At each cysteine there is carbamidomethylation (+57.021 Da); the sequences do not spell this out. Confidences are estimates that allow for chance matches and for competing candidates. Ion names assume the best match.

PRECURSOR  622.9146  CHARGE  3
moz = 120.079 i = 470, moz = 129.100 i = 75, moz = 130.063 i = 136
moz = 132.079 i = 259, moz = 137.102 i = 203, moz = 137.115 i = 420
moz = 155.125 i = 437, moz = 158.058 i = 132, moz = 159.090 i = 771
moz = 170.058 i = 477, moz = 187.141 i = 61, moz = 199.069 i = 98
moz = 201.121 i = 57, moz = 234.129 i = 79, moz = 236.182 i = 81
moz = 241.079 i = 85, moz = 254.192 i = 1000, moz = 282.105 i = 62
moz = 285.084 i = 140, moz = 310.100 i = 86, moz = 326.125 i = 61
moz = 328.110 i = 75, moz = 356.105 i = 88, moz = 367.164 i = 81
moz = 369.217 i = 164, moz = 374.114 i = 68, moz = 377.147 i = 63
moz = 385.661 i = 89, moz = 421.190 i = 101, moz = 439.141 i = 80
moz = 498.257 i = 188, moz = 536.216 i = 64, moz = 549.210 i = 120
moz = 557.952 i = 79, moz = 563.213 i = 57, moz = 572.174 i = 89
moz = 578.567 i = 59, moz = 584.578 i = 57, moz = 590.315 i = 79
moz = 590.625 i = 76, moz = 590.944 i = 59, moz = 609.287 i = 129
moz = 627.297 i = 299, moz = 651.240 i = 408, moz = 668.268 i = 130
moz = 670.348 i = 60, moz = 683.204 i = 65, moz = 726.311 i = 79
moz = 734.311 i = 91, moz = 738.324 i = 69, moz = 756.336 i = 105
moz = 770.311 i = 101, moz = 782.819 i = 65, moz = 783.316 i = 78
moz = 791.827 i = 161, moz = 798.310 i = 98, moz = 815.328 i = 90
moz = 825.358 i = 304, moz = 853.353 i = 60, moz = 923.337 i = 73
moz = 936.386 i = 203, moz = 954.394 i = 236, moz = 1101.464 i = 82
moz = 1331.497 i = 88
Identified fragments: 120.079 = imm. F, 137.115 = y1-18, 155.125 = y1, 159.090 = imm. W, 236.182 = y2-18, 254.192 = y2, 326.125 = b5-17^2+, 356.105 = int(EED-18), 367.164 = int(DK(+8)D), 369.217 = y3, 374.114 = int(EED), 421.190 = b3-17, 498.257 = y4, 536.216 = b4-17, 609.287 = y5-18, 627.297 = y5, 651.240 = b5-17, 668.268 = b5, 734.311 = y12-98^2+, 738.324 = y6-18, 756.336 = y6, 791.827 = y13-98^2+, 798.310 = b6-17, 815.328 = b6, 825.358 = y7-98, 923.337 = y7, 954.394 = y8-98, 1101.464 = y9-98
Suggested sequence: WDK(+8)DDFES(ph)EEEDVK(+8)
Estimated probability: 99%
Modified residues: a heavy SILAC label on K3, phosphorylation on S8 and a heavy SILAC label on K14
Elemental formula: C64[13C]12H108N13[15N]4O35P
Precursor mass error: +0.2 ppm
Intensity explained: 63%
Species: Homo sapiens
Residues the ladder does not order: W1-D5

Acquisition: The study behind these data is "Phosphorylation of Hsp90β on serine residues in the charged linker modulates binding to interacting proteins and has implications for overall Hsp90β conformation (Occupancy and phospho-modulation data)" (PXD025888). The sample analysed here came from Homo sapiens. Mass spectrometer: Orbitrap Fusion.